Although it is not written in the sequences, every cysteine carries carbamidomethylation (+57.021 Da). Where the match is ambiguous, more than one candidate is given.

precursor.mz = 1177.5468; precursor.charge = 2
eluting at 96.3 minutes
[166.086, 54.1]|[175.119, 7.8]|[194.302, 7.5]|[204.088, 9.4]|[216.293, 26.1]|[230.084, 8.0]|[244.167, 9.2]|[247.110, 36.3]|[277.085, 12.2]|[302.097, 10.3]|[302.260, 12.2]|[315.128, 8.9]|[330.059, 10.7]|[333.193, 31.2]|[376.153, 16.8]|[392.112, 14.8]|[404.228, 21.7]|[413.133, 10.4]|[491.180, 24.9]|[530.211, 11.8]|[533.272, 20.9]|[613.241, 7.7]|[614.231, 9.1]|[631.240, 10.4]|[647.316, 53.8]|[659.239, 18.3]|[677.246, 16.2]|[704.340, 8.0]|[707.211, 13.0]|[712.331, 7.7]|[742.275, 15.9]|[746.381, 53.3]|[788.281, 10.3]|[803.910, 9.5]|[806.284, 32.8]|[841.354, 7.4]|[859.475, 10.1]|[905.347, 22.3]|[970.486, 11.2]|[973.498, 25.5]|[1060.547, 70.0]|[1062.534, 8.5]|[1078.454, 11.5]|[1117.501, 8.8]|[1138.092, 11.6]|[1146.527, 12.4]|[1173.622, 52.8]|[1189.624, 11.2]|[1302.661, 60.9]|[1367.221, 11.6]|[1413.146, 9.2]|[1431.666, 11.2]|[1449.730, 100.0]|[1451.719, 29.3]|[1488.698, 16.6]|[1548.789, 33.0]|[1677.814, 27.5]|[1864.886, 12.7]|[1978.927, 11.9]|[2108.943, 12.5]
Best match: VM(ox)EDGEEVFELSNIVNEAWK (secure, 99%)
Molecular formula: C103H156N24O37S; Monoisotopic mass: 2353.0784 Da; Mass error: +0.3 ppm; From protein: Imm downregulated 15 (Esi_0008_0225, D7G761); Residues: 327-346
Peak annotations:
  247.110 b2
  277.085 internal M(ox)E
  302.097 internal EDG
  315.128 internal NEA
  333.193 y2
  376.153 b3
  392.112 internal M(ox)ED
  404.228 y3
  491.180 b4
  533.272 y4
  613.241 b6-CH4SO
  647.316 y5
  659.239 b6-H2O
  677.246 b6
  746.381 y6
  788.281 b7-H2O
  806.284 b7
  841.354 b8-CH4SO
  859.475 y7
  905.347 b8
  973.498 y8
  1060.547 y9
  1173.622 y10
  1302.661 y11
  1449.730 y12
  1548.789 y13
  1978.927 y17

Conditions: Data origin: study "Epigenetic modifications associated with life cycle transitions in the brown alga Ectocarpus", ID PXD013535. The sample under study is from Ectocarpus siliculosus. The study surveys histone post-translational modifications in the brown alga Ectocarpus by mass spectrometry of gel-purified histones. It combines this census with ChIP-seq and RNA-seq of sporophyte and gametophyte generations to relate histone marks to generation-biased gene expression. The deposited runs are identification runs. Proteins were cut into peptides with trypsin. MS2 spectra: HCD, acquired on Q Exactive HF-X.